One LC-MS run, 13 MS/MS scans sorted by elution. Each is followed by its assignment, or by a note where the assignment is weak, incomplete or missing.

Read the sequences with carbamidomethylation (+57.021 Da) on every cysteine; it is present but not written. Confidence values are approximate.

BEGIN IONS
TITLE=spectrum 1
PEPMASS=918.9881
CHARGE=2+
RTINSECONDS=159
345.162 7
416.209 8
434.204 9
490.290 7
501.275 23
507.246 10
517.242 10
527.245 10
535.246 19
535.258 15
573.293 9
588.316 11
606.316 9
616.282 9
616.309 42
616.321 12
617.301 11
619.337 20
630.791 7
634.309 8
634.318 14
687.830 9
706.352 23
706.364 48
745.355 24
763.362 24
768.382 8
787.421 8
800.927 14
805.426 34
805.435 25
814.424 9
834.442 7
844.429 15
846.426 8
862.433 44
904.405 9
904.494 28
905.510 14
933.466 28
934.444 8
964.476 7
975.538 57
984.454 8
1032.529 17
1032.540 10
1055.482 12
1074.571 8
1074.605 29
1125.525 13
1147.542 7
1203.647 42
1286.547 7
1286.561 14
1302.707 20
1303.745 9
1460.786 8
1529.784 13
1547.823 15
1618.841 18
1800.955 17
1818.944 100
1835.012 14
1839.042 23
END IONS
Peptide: AFASGTVEVAVVSEIETK
Certainty: secure, 99%
Monoisotopic mass: 1835.9517 Da; Protein match: DNA polymerase I (polA, A0A3M7LBF6); Residues: 294-311; Taxon: Chryseobacterium nematophagum; Residues whose order the peaks leave open: A1-F2, S4-G5, E16-K18
Matched peaks: y9 975.54; y6 706.36; b9 862.43; y11 1203.65; b7-H2O 616.31; y7 805.43; y10 1074.61; b10 933.47; y8 904.49; b8 763.36; b8-H2O 745.36; y5 619.34; y12 1302.71; b6 535.25; y16 1618.84; y15 1547.82; b9-H2O 844.43; y16-H2O^2+ 800.93; b7 634.32; y15-H2O 1529.78; b11 1032.54; b6-H2O 517.24; b5 434.20; b15 1460.79; y7-H2O 787.42; a9 834.44; y4 490.29

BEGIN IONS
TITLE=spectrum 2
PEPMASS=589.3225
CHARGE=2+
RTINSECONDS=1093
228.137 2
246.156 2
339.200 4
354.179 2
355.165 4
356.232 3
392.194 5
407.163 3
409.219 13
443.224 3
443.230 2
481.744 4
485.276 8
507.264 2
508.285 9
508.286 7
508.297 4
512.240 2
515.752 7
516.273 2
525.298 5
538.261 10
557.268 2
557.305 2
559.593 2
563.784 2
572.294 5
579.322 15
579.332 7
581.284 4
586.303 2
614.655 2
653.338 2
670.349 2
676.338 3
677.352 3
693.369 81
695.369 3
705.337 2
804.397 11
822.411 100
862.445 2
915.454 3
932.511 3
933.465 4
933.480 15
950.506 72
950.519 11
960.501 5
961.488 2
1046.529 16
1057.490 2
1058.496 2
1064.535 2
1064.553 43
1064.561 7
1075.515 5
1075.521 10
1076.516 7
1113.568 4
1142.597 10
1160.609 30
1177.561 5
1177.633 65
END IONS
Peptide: INKENAVYAR
Certainty: secure, 99%
Monoisotopic mass: 1176.6251 Da; Residues whose order the peaks leave open: A9-R10
Matched peaks: y7 822.41; y6 693.37; y8 950.51; prec 1177.63; y9 1064.55; y9-H2O 1046.53; y8-NH3 933.48; y5 579.32; y3 409.22; y7-H2O 804.40; b4 485.28; y4 508.29; y3-NH3 392.19; b3-NH3 339.20; internal-KENA 443.22; b3 356.23; y6-NH3 676.34; b8-NH3 915.45; y8-H2O 932.51; b6 670.35; b2 228.14; y2 246.16; b6-NH3 653.34

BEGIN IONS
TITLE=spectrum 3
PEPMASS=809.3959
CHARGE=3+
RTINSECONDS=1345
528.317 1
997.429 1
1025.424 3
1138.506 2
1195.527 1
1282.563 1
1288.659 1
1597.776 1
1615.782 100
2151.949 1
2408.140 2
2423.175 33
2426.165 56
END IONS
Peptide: VGGDRDAHGCIGSAGYTYSQVKK
Certainty: uncertain, 60%
Matched peaks: prec 2426.17; b10 1025.42; b11 1138.51; b13 1282.56; b21 2151.95; a10 997.43; b12 1195.53; y12 1288.66

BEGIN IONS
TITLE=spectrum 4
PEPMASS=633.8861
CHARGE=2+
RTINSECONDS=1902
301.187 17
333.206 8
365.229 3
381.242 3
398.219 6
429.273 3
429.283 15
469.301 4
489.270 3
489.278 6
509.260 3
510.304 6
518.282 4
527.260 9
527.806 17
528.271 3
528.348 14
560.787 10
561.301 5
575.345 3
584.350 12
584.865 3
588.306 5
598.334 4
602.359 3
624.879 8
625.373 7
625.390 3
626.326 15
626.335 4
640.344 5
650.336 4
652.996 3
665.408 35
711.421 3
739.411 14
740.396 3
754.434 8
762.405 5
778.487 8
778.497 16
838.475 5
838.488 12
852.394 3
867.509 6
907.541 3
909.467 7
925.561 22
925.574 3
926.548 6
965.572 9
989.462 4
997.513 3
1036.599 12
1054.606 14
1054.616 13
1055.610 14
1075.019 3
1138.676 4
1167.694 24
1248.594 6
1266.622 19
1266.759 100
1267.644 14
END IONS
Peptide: VIEFLHVKPGK
Certainty: secure, 99%
Monoisotopic mass: 1265.7496 Da; Protein match: Elongation factor P (efp, A0A3M7TFM6); Residues: 22-32; Taxon: Chryseobacterium nematophagum; Residues whose order the peaks leave open: P9-K11
Matched peaks: prec 1266.76; y6 665.41; y10 1167.69; y8 925.56; y9^2+ 527.81; y3 301.19; y7 778.50; y4 429.28; y5 528.35; b6 739.41; y9 iso1 1055.61; y9 1054.61; y9-H2O 1036.60; b7 838.49; y10^2+ 584.35; internal-EFLH 527.26; y6^2+ 333.21; prec-H2O^2+ 624.88; prec-NH3^2+ 625.37; internal-FLH 398.22; internal-HVK 365.23; a6 711.42; b4 489.27; y7-NH3^2+ 381.24; y10-H2O^2+ 575.35; b5 602.36

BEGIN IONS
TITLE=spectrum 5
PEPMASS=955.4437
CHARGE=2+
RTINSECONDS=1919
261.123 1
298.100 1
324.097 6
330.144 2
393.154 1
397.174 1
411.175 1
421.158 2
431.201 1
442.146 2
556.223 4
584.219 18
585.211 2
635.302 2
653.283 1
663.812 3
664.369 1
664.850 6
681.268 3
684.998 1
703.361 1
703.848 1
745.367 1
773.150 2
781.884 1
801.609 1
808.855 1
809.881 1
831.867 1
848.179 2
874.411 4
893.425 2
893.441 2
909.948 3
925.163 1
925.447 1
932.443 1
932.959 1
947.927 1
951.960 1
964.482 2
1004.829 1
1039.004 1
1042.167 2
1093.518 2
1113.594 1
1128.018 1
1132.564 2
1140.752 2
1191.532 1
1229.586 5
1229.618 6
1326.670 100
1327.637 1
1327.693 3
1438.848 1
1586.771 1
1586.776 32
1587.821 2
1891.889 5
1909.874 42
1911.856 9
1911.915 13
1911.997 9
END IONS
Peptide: YCPYPPPAASDTGSLSAR
Certainty: probable, 90%
Monoisotopic mass: 1908.8676 Da; Protein match: Uncharacterized protein (D1632_15980, A0A3M7L8X8); Residues: 605-622; Taxon: Chryseobacterium nematophagum; Residues whose order the peaks leave open: Y1-C2, P7-A8, S10-R18
Matched peaks: y14 1326.67; prec 1909.87; y16 1586.78; b4 584.22; b2 324.10; y13 1229.62; a4 556.22; b5 681.27; b3 421.16; y12 1132.56; y9 893.43; y10 964.48; a3 393.15; internal-PY 261.12; y15^2+ 745.37

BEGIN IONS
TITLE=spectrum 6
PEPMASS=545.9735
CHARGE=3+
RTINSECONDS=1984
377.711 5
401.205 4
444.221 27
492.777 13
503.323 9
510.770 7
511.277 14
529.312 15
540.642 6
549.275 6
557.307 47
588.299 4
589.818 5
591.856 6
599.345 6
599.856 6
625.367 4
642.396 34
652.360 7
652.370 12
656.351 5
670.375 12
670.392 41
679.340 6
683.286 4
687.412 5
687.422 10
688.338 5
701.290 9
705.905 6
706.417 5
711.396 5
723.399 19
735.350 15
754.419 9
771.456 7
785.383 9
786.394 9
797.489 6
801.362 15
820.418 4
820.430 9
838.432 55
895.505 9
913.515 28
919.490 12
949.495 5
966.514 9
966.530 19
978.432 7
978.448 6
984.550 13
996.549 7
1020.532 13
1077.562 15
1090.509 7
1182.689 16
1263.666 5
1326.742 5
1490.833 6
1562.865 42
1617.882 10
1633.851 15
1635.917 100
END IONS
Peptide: RSAELLKDALTQYK
Certainty: secure, 99%
Monoisotopic mass: 1634.8992 Da; Residues whose order the peaks leave open: R1-E4, L10-Q12, Y13-K14
Matched peaks: prec 1635.92; y7 838.43; b5 557.31; b6 670.39; a6 642.40; b8 913.52; b4 444.22; y8 966.53; y6 723.40; a5 529.31; b9^2+ 492.78; b9 984.55; y5 652.37; b8-H2O 895.51; y8-NH3 949.50; b12 1326.74; internal-SAEL 401.21; y7-H2O 820.42

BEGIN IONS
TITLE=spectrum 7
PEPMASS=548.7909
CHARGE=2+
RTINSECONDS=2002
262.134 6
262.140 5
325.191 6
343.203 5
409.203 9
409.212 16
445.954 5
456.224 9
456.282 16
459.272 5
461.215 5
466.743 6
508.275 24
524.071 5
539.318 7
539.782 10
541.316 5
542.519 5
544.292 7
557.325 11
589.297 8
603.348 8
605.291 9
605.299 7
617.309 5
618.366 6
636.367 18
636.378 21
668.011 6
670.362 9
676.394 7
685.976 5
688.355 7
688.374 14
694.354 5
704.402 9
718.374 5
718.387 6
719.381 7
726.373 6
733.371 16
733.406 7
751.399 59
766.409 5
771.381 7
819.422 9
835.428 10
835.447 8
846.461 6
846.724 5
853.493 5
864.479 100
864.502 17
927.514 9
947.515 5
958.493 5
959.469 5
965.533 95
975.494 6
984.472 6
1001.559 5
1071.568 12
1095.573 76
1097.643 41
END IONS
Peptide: MTLDKVFDK
Certainty: secure, 99%
Monoisotopic mass: 1095.5634 Da; Residues whose order the peaks leave open: D8-K9
Matched peaks: y7 864.48; y8 965.53; y6 751.40; y4 508.28; y5 636.37; y3 409.21; internal-LDKV 456.28; b6 688.37; prec-H2O^2+ 539.78; b6-H2O 670.36; b5 589.30; b7 835.45; y5-H2O 618.37; y7-H2O 846.46; b4 461.22; y8-H2O 947.52; y2 262.14

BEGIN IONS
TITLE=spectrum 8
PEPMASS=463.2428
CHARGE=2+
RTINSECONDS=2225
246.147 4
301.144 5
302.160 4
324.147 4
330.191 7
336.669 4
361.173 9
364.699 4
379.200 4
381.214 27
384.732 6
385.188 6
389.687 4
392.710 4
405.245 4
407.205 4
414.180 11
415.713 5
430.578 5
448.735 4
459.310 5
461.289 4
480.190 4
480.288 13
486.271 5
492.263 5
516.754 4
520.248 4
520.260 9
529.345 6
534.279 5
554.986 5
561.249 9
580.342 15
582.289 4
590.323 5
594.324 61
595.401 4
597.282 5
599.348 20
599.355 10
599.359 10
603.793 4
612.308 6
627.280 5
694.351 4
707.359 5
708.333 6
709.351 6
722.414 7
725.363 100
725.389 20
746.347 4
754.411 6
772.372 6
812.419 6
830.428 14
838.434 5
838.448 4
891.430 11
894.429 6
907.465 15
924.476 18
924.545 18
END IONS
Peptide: SLMNVSFK
Certainty: secure, 99%
Monoisotopic mass: 924.4739 Da; Protein match: Phosphoserine aminotransferase (serC, A0A3M7LCU4); Residues: 292-299; Taxon: Chryseobacterium nematophagum; Residues whose order the peaks leave open: S6-K8
Matched peaks: y6 725.36; y5 594.32; y3 381.21; y4 480.29; y6-NH3 708.33; y6-H2O 707.36; y7 838.45

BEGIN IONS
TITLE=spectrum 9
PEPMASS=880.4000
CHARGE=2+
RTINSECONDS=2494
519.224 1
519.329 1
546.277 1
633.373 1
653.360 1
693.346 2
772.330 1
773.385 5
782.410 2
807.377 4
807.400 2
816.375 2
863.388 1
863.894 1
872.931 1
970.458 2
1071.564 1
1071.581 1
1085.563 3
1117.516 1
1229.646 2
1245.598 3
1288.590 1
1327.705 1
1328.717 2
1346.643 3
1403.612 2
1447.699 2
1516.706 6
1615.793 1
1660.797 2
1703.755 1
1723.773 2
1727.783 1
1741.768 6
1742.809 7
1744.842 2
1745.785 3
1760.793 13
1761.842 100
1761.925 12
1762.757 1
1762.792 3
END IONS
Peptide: ENIDGNFYNFSFHR
Certainty: probable, 90%
Monoisotopic mass: 1758.7750 Da; Protein match: Lipocalin-like domain-containing protein (D1632_10870, A0A3M7LBG4); Residues: 117-130; Taxon: Chryseobacterium nematophagum; Residues whose order the peaks leave open: E1-N2, G5-N6, S11-R14
Matched peaks: y12 1516.71; y7 970.46; y6 807.40; y11 1403.61; y5 693.35; y4 546.28; y8 1117.52; b7-H2O 772.33; y10 1288.59

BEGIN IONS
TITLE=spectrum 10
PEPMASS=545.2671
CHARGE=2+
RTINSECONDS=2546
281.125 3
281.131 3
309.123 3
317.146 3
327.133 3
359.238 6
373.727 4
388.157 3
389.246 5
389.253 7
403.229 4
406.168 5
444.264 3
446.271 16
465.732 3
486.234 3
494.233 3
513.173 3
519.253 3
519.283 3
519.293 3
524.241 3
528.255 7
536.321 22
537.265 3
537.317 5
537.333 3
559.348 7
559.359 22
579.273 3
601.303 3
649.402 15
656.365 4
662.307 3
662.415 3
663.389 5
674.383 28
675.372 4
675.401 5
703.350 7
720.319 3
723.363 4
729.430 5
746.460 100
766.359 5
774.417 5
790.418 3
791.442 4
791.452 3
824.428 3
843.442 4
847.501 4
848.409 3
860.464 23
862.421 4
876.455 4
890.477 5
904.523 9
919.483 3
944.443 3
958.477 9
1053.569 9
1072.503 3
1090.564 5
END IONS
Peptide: DNWDLSALR
Certainty: probable, 90%
Monoisotopic mass: 1088.5251 Da; Residues whose order the peaks leave open: D1-N2, A7-R9
Matched peaks: y6 674.38; y7 860.46; y5 559.36; y4 446.27; y3 359.24; y7-NH3 843.44; y6-H2O 656.37; b4-H2O 513.17; a3 388.16

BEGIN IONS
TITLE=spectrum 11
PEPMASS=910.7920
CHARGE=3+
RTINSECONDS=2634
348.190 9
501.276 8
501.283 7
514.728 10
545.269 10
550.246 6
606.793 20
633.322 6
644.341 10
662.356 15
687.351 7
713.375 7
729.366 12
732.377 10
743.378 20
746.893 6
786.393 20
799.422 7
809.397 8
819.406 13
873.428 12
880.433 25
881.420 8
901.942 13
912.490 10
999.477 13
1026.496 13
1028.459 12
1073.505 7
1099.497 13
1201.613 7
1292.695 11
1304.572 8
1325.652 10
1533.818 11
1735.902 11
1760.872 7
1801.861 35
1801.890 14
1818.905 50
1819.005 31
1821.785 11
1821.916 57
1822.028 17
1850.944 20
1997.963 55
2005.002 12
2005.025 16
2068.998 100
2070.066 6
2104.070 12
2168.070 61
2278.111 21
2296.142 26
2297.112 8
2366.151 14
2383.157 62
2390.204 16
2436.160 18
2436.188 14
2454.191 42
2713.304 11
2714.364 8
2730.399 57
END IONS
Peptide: LYASQVAM[Oxidation]DTTIEAVQIHGGYGYVK
Certainty: probable, 90%
Monoisotopic mass: 2729.3371 Da; Residues whose order the peaks leave open: L1-Y2, I12-I17, G19-K25
Matched peaks: y19 2069.00; y22 2383.16; y20 2168.07; y18 1997.96; y23 2454.19; y21 2296.14; b8 880.43; y21-H2O 2278.11; y7 743.38; b17 1850.94; y23-CH4SO 2390.20; b6 662.36; y23-H2O 2436.19; y22-NH3 2366.15; y19-NH3^2+ 1026.50; y18^2+ 999.48; y19-CH4SO 2005.00; y20-CH4SO 2104.07; y14 1533.82; y16 1735.90; b5-H2O 545.27; b6-H2O 644.34; b3 348.19

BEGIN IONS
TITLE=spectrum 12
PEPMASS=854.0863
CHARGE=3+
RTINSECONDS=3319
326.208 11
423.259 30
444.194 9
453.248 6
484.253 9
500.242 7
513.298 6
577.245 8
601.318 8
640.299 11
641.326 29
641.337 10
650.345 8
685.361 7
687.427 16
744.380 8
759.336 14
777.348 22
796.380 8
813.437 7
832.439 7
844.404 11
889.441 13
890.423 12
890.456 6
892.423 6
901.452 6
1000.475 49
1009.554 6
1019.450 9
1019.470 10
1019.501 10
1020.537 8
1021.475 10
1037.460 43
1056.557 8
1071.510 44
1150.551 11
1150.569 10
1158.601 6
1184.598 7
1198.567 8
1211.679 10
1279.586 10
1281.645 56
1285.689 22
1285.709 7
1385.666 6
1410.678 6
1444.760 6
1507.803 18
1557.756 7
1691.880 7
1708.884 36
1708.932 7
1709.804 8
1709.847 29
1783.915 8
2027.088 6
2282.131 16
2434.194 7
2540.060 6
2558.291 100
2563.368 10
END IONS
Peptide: MQTTDTVLM[Oxidation]IEPIAFGYNAETAK
Certainty: probable, 90%
Monoisotopic mass: 2559.2237 Da; Residues whose order the peaks leave open: M1-V7, F15-G16, Y17-K23
Matched peaks: y12 1281.65; y9 1000.48; y10 1071.51; b9 1037.46; y12^2+ 641.33; b7 777.35; b7-H2O 759.34; b8 890.42; b10 1150.55; b11 1279.59; b9-H2O 1019.45; b4-H2O 444.19; y16 1783.92; y7 796.38; y11 1184.60; y13 1410.68

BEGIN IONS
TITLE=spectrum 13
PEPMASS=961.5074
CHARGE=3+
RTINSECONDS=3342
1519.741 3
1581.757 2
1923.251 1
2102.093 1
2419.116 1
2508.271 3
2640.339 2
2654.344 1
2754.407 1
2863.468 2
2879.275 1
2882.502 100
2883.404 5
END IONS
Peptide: KVFPNFEEEFEGKPLYETLLVPTR
Certainty: uncertain, 60%
Matched peaks: prec 2882.50; y21 2508.27; b13 1581.76; y23 2754.41

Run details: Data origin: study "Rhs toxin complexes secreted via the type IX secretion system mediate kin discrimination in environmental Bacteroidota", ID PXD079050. Taxonomy: Chryseobacterium nematophagum. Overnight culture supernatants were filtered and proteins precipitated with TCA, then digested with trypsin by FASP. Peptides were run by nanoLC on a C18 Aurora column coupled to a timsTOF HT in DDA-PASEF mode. Experimental condition: material: culture supernatant (secreted proteins); time: overnight culture; extract: TCA precipitation. Proteolytic enzyme: trypsin. The mass spectrometer used for acquisition was timsTOF HT.